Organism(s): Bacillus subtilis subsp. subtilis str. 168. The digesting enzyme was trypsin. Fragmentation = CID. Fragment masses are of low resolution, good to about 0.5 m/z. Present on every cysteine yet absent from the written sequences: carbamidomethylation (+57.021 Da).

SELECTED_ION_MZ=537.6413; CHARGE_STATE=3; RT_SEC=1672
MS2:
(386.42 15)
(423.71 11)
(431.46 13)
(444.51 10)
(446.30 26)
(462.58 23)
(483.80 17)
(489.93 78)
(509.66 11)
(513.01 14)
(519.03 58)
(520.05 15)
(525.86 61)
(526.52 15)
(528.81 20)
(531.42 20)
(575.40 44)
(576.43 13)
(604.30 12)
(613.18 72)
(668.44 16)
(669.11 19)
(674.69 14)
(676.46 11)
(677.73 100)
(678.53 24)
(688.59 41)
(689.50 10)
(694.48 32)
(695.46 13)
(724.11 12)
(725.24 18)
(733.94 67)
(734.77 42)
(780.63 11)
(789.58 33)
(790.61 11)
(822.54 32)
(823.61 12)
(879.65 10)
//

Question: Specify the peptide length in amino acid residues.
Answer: 15 amino acid residues.

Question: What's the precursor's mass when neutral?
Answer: First m/z − 1.00728, then × 3: 1609.902 Da.

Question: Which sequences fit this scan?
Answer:
  GSIEHGLKTLEVTVK (99%)

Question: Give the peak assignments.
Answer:
446.30,y4
462.58,b9 2+
489.93,y13 3+
519.03,b10 2+ or y14 3+
575.40,y5
576.43,y5 isotope
613.18,y11 2+
676.46,b7-H2O
677.73,y12 2+
688.59,y6
689.50,y6 isotope
694.48,b7
695.46,b7 isotope
724.11,b14-H2O 2+
733.94,y13 2+
789.58,y7
790.61,y7 isotope
822.54,b8
823.61,b8 isotope

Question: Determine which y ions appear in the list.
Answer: y4, y5, y6, y7, y11, y12 and y13.